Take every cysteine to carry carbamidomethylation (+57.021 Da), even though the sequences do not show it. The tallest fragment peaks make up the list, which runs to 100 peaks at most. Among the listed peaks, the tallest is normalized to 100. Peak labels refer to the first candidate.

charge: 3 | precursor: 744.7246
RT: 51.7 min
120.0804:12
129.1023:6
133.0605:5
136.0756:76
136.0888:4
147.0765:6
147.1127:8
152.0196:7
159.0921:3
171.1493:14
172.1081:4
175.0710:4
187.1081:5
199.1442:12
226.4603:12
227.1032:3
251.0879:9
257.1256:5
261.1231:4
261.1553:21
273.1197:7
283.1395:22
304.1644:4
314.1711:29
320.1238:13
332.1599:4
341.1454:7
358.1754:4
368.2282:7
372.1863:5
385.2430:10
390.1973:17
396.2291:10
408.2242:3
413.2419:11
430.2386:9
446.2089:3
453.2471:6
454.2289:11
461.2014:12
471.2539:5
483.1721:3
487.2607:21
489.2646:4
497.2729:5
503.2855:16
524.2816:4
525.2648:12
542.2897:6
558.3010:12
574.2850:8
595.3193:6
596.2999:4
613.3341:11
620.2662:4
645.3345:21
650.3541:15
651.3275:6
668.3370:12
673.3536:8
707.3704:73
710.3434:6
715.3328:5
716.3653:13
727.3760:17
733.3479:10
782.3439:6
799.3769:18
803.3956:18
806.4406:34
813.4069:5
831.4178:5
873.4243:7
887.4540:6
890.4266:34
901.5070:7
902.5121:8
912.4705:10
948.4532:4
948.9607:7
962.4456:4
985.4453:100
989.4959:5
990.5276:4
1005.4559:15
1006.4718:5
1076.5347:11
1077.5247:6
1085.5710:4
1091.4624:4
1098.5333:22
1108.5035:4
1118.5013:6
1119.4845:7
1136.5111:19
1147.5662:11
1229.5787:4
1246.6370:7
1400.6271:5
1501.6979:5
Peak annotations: 430.2386 y4; 487.2607 y5 +G; 558.3010 y6 +A; 645.3345 y7 +S; 716.3653 y8 +A; 803.3956 y9 +S; 890.4266 y10 +S; 989.4959 y11 +V; 1076.5347 y12 +S; 1147.5662 y13 +A; 574.2850 y13 2+; 1246.6370 y14 +V; 199.1442 b2 +VV; 314.1711 b3 +D; 413.2419 b4 +V; 673.3536 b6 +PY; 873.4243 b8 +AE; 1085.5710 b10 +IV; 171.1493 a2; 385.2430 a4; 283.1395 AGPG internal; 332.1599 PYA internal; 461.2014 PYAE internal; 136.0756 imm(Y)
Call: VVDVPYAEIVASVSSASAGPGTR - secure
Modified residues: none
Elemental formula: C97H158N26O34
Calculated monoisotopic mass: 2231.1434 Da
Intensity explained: 33%
Bonds covered: 16 of 22
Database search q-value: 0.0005
Observed mass: 2231.152 Da
Order not fixed by the main ion series: P5-Y6, A7-E8, P20-R23

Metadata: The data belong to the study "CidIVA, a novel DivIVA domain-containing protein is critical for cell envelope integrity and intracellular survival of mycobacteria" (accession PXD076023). Recorded for this sample: organism: Mycobacterium smegmatis; material: cell lysate immunoprecipitate; treatment: anti-FLAG pull-down; time: 12 h growth. The proteins were cleaved with trypsin. The fragmentation method was HCD, and the measurements were made on orbitrap.